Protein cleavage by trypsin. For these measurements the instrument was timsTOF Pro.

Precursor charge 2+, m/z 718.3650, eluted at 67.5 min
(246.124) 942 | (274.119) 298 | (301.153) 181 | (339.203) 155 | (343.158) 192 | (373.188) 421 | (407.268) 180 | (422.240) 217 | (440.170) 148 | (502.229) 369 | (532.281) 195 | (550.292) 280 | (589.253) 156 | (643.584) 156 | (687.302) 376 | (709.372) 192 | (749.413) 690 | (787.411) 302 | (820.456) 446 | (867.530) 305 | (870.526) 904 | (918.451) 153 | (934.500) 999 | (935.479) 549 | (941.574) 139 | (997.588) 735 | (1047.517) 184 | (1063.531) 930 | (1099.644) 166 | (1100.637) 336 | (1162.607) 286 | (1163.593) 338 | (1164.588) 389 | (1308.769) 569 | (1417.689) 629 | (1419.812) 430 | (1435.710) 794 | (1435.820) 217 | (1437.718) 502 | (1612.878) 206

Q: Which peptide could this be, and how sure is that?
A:
1. C[Carbamidomethyl]LVENAGDVAFIK - 99%

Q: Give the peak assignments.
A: a2 = 246.12, b2 = 274.12, VEN internal = 343.16, b3 = 373.19, y3 = 407.27, b4 = 502.23, y10²⁺ = 532.28, b6 = 687.30, prec-H2O²⁺ = 709.37, y7 = 749.41, y8 = 820.46, y9 = 934.50, y10 = 1063.53, y11 = 1162.61, prec = 1435.71